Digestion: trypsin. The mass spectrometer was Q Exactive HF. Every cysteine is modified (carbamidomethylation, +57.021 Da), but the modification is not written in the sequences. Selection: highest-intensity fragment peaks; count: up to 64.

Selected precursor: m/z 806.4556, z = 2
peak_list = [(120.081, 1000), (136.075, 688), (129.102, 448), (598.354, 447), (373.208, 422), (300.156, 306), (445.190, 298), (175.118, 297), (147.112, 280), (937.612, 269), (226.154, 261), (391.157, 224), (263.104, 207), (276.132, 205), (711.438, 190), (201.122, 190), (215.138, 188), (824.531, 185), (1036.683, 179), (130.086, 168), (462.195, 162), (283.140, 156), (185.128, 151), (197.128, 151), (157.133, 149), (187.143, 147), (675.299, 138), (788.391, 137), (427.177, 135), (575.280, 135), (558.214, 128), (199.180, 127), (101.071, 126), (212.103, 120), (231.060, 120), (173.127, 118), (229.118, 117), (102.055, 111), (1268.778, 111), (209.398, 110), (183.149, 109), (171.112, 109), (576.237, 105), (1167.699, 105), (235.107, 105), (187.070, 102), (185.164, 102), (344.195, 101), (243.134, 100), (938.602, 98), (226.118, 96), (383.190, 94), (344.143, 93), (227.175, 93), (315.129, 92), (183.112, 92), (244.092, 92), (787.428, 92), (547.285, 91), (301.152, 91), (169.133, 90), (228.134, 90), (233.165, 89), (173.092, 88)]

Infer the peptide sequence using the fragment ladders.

The neutral mass of the precursor (m/z 806.4556, 2+) is 1610.897 Da.

y ions, from the C-terminus, starting at water plus a proton (19.018):
y1 147.112: +128.094 = K
y3 373.208: +226.096 = a gap (could be E + P, in either order)
y5 598.354: +225.146 = a gap (could be K + P, in either order)
y6 711.438: +113.084 = L/I
y7 824.531: +113.093 = L/I
y8 937.612: +113.081 = L/I
y9 1036.683: +99.071 = V
y11 1268.778: +232.095 = a gap (could be M + T, in either order)
How far from the last y ion to MH+? 343.13 = an open gap

b ladder as read from the N-terminus, with a proton (1.007) as the base:
b2 231.060: +230.053 = perhaps D + D
b3 344.143: +113.083 = L/I
b4 445.190: +101.047 = T
b5 576.237: +131.047 = M
b6 675.299: +99.062 = V
b7 788.391: +113.092 = L/I

That gives <230.053>LTMVLLL<225.146><226.096>K; these steps do not settle the rest. L is written for L/I.

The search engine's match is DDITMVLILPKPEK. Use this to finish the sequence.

- DD: calculated 230.054, observed 230.053
- PK: calculated 225.148, observed 225.146
- PE: calculated 226.095, observed 226.096
The whole peptide comes to 1610.895 Da, against 1610.897 measured.

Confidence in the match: 0.99
Fragment assignments: {"imm(E)": 102.055, "y1-H2O": 129.102, "y1-NH3": 130.086, "y1": 147.112, "b2": 231.060, "b3": 344.143, "y3": 373.208, "b4-H2O": 427.177, "b4": 445.190, "b5-H2O": 558.214, "b5": 576.237, "y5": 598.354, "b6": 675.299, "y6": 711.438, "b7": 788.391, "y7": 824.531, "y8": 937.612, "y9": 1036.683, "y10": 1167.699, "y11": 1268.778}